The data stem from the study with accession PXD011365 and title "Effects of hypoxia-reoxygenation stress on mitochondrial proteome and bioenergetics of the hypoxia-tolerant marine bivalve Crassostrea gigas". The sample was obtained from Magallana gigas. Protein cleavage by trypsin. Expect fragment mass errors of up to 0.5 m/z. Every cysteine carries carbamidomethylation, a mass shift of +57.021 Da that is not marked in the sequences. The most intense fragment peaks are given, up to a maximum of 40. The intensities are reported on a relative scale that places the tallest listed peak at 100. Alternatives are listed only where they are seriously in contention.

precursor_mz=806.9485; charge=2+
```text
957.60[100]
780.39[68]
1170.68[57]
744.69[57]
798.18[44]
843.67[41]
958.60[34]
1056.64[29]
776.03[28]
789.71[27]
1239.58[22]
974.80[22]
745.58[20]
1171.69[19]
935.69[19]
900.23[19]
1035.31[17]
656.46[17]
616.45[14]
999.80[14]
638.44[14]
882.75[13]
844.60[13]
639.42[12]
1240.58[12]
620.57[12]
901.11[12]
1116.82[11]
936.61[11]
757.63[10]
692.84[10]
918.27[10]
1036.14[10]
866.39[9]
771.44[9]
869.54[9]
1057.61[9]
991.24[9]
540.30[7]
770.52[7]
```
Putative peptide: IDTINVNVQDQLLK
Confidence in the match: 99%
Explained intensity: 56% | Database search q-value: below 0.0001 | Order not fixed by the main ion series: I1-I4, D10-K14
Peak identities:
ion	m/z
y5	616.45
y6	744.69
y7	843.67
y8	957.60
y9	1056.64
y10	1170.68
b6	656.46
b7	770.52
b8	869.54
b5-NH3	540.30
b6-H2O	638.44
precursor-H2O++	798.18
y6 13C	745.58
y7 13C	844.60
y8 13C	958.60
y9 13C	1057.61
y10 13C	1171.69